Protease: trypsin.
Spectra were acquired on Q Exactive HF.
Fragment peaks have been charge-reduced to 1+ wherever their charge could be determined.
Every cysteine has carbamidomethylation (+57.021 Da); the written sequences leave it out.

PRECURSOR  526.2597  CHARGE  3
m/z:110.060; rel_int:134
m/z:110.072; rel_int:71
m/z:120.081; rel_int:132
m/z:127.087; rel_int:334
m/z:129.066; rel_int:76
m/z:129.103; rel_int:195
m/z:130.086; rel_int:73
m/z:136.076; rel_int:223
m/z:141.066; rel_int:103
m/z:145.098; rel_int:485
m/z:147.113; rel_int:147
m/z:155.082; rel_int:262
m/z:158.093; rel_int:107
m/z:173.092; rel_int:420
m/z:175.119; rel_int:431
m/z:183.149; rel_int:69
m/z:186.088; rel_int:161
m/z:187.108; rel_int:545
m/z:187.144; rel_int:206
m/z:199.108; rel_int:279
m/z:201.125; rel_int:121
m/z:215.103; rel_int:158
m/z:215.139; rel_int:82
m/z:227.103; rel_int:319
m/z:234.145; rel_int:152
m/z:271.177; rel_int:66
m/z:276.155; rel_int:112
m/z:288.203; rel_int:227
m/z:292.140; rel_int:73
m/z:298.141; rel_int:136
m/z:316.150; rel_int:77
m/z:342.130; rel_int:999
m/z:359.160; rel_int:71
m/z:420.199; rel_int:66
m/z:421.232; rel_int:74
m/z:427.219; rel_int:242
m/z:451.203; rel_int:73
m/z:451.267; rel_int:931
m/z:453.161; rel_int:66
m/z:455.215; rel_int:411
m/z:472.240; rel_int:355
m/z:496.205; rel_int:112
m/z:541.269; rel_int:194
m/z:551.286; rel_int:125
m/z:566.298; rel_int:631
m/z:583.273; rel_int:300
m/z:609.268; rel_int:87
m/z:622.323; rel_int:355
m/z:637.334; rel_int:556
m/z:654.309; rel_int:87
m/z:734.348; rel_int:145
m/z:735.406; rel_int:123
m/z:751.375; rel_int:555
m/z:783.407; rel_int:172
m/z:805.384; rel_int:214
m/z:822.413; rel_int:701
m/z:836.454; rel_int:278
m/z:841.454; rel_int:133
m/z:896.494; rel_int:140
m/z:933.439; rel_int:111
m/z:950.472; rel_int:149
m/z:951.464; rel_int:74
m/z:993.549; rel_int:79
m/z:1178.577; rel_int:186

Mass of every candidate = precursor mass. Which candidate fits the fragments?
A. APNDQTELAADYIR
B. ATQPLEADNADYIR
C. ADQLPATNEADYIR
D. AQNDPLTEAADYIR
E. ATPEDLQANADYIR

(E)
How many b and y ions match? 5 for A, 7 for B, 5 for C, 5 for D and 10 for E.

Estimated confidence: secure
Identified fragments: 175.12 = y1 | 288.20 = y2 | 451.27 = y3 | 566.30 = y4 | 637.33 = y5 | 751.38 = y6 | 822.41 = y7 | 950.47 = y8 | 1178.58 = y10 | 173.09 = b2 | 158.09 = y1-NH3 | 271.18 = y2-NH3 | 734.35 = y6-NH3 | 805.38 = y7-NH3 | 933.44 = y8-NH3 | 155.08 = b2-H2O | 496.21 = b5-H2O | 145.10 = a2 | 186.09 = int. AN | 199.11 = int. TP | 227.10 = int. PE | 342.13 = int. PED | 455.22 = int. PEDL | 583.27 = int. PEDLQ | 654.31 = int. PEDLQA | 136.08 = immonium Y